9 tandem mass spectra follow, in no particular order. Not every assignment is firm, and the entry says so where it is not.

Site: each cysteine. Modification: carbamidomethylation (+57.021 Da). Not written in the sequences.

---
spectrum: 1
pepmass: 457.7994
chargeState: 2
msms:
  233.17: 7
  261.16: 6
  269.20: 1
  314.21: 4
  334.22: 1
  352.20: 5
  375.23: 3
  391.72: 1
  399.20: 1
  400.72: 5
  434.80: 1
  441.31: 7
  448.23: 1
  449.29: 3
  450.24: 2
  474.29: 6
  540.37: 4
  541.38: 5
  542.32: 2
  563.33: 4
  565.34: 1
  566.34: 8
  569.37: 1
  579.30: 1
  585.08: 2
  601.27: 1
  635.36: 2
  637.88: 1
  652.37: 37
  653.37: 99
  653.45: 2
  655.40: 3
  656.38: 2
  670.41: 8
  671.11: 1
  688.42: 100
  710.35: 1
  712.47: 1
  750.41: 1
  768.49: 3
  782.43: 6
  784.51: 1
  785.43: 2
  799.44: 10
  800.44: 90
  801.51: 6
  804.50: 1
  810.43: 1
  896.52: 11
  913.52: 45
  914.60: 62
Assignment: LIK[hydroxyisobutyryl]VLDK, 85%
Mods: hydroxyisobutyrylation on K3
Formula: C43H79N9O12
Precursor error: -0.6 ppm
Bonds covered: 6 of 6
Identified fragments: 688.42 is y5; 914.60 is parent; 670.41 is y5-18; 441.31 is b3; 801.51 is y6; 474.29 is y4; 540.37 is b4; 768.49 is b6; 449.29 is parent-17^2; 375.23 is y3; 653.45 is b5; 542.32 is internal K[hydroxyisobutyryl]VLD

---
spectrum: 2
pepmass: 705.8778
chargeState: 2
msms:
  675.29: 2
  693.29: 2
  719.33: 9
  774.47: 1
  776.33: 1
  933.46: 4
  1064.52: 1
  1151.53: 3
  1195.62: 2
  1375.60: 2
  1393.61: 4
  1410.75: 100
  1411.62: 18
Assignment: SKEEYQK[Lactyl]VLSK, 35%
Identified fragments: 1410.75 is parent; 1195.62 is y9; 1064.52 is b8; 774.47 is y6

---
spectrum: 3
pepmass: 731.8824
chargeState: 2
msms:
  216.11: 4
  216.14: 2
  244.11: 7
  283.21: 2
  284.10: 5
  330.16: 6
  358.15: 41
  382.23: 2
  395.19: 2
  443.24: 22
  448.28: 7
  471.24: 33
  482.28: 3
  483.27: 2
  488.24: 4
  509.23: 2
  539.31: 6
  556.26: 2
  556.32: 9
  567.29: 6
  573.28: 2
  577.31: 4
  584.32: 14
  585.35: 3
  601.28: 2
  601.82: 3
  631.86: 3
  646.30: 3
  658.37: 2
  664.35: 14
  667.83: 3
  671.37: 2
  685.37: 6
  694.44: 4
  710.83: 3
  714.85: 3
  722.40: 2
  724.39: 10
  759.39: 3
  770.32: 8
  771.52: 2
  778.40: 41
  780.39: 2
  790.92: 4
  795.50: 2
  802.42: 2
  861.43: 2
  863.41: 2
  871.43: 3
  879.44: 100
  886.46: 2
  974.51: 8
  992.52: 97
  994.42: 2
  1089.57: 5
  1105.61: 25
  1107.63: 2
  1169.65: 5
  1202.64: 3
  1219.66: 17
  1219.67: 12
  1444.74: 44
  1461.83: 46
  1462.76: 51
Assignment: GWNILTNSEK[hydroxyisobutyryl]SK, 90%
Mods: hydroxyisobutyrylation on K10
Formula: C64H103N17O22
Precursor error: +2.7 ppm
Bonds covered: 8 of 11
Protein match: NADH-ubiquinone oxidoreductase 75 kDa subunit, mitochondrial (Ndufs1, Q91VD9)
Organism: Mus musculus
Identified fragments: 879.44 is y7; 992.52 is y8; 1462.76 is parent; 358.15 is b3; 778.40 is y6; 471.24 is b4; 1105.61 is y9; 443.24 is a4; 1219.66 is y10; 664.35 is y5; 584.32 is b5; 974.51 is y8-18; 244.11 is b2; 448.28 is y3; 567.29 is b5-17; 685.37 is b6; 330.16 is a3; 577.31 is y4; 216.11 is a2; 1202.64 is y10-17; 601.82 is y10-17^2; 216.14 is y2-18; 861.43 is y7-18

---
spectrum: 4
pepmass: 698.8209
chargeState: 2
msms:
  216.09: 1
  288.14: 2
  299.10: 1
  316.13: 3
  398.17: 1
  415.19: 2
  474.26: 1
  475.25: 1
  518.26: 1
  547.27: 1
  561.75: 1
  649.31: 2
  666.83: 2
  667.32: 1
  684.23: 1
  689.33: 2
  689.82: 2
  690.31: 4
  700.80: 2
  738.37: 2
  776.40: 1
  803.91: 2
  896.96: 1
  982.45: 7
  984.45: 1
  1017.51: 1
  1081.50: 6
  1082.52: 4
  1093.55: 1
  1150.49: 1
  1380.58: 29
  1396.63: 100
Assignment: WEVDEM[Oxidation]K[hydroxyisobutyryl]ETK, 30%; else WEVDEM[Oxidation]KETK[hydroxyisobutyryl], 5%
Identified fragments (first sequence): 1396.63 is parent; 982.45 is y7; 1081.50 is y8; 690.31 is parent-17^2; 316.13 is b2; 738.37 is y5; 415.19 is b3; 689.82 is parent-18^2; 1017.51 is y8-64

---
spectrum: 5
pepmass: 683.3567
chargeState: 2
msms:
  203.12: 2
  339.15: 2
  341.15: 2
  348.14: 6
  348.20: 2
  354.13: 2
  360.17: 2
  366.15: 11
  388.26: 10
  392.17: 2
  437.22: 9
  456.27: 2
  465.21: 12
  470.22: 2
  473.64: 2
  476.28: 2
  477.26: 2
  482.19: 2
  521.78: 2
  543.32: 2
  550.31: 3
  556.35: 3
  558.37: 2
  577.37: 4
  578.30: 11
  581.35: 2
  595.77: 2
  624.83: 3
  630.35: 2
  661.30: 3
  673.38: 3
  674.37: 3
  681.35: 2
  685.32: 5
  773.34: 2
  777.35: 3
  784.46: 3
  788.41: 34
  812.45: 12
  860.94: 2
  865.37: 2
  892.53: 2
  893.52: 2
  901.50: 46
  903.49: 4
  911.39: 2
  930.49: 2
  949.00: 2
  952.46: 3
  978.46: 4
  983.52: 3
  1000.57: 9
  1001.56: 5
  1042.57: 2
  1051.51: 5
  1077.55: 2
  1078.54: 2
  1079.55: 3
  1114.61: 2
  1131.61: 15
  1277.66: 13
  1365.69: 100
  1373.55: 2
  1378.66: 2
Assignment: FSMVIDNGIVK[Lactyl]A, 40%
Identified fragments: 901.50 is y8; 788.41 is y7; 1131.61 is y10; 465.21 is b4; 366.15 is b3; 578.30 is b5; 437.22 is a4; 1000.57 is y9; 348.14 is b3-18; 674.37 is parent-18^2; 673.38 is y6; 550.31 is a5

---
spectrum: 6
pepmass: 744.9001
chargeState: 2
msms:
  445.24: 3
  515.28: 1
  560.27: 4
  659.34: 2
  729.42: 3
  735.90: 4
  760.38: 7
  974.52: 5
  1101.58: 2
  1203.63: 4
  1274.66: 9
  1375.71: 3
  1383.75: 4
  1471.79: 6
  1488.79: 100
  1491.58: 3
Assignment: ITATQK[hydroxyisobutyryl]TVDGPSGK, 90%
Mods: hydroxyisobutyrylation on K6
Formula: C63H109N17O24
Precursor error: +1.7 ppm
Bonds covered: 9 of 13
Cleavage: one end was not made by the enzyme
Identified fragments: 1488.79 is parent; 1274.66 is y12; 760.38 is y8; 974.52 is y9; 735.90 is parent-18^2; 560.27 is y6; 1203.63 is y11; 1375.71 is y13; 445.24 is y5; 729.42 is b6; 1101.58 is b10; 659.34 is y7; 515.28 is b5

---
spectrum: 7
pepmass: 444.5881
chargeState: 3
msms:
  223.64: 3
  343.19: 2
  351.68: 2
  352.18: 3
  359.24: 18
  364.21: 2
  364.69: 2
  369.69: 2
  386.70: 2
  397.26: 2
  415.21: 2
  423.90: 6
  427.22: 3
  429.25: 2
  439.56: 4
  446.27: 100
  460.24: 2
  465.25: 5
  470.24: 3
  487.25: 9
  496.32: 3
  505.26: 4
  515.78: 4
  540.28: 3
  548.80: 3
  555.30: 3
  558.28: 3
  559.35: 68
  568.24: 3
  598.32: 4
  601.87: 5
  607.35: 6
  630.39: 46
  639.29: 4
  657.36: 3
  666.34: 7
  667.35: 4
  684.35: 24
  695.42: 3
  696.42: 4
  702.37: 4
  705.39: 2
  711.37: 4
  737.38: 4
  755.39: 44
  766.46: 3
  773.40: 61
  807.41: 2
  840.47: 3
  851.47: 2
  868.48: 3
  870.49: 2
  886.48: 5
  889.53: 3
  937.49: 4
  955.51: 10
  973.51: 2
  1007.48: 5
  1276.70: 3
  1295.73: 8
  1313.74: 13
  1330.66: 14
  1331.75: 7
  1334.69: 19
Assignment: EKETK[hydroxyisobutyryl]ALSLAR, 90%
Mods: hydroxyisobutyrylation on K5
Formula: C57H102N16O20
Precursor error: -2.4 ppm
Bonds covered: 5 of 10
Identified fragments: 446.27 is y4; 559.35 is y5; 773.40 is b6; 630.39 is y6; 755.39 is b6-18; 684.35 is b5-18; 359.24 is y3; 955.51 is b8-18; 1331.75 is parent; 886.48 is b7; 601.87 is y10^2; 702.37 is b5; 868.48 is b7-18; 223.64 is y4^2; 429.25 is y4-17; 351.68 is b5^2; 973.51 is b8

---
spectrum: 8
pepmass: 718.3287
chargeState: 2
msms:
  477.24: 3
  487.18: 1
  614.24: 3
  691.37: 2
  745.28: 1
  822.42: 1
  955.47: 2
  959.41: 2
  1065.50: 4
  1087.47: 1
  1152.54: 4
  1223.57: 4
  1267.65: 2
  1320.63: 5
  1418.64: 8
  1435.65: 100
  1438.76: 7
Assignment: DPASDQMK[hydroxyisobutyryl]QW[Oxidation]K, 40%
Identified fragments: 1435.65 is parent; 1320.63 is y10; 1065.50 is y7; 1152.54 is y8; 1223.57 is y9; 614.24 is b6; 477.24 is y3; 691.37 is y4; 959.41 is b8; 745.28 is b7; 822.42 is y5; 1087.47 is b9

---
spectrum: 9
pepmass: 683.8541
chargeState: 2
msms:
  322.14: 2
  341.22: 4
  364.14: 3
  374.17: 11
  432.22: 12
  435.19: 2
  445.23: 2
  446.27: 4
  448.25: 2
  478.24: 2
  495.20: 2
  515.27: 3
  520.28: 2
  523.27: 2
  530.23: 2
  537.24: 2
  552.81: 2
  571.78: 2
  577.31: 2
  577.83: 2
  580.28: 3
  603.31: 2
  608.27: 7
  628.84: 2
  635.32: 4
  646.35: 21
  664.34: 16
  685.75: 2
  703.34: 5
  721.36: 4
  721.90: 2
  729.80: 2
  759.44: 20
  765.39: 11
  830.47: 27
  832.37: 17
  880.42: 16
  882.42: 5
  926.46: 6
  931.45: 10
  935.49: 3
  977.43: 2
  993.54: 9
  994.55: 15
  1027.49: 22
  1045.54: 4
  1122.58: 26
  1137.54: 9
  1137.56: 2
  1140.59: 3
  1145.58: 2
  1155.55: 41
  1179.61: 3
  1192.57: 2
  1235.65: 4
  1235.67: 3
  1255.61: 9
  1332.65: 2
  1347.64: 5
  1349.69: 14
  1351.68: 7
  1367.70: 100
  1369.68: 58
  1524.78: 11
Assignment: MLEYALK[hydroxyisobutyryl]QER, 90%
Mods: hydroxyisobutyrylation on K7
Formula: C60H99N15O19S
Precursor error: -1.9 ppm
Bonds covered: 8 of 9
Identified fragments: 830.47 is y6; 1122.58 is y8; 646.35 is y4; 759.44 is y5; 432.22 is y3; 374.17 is b3; 993.54 is y7; 608.27 is b5; 703.34 is b6-18; 1045.54 is b8-18; 721.36 is b6; 1235.65 is y9; 935.49 is b7; 580.28 is a5; 537.24 is b4; 523.27 is b8-18^2; 1192.57 is b9

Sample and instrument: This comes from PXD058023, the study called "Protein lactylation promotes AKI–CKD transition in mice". Taxon: Mus musculus. For digestion, trypsin was used. Source instrument: timsTOF Pro. Note that fragments of known charge are reported as if singly charged.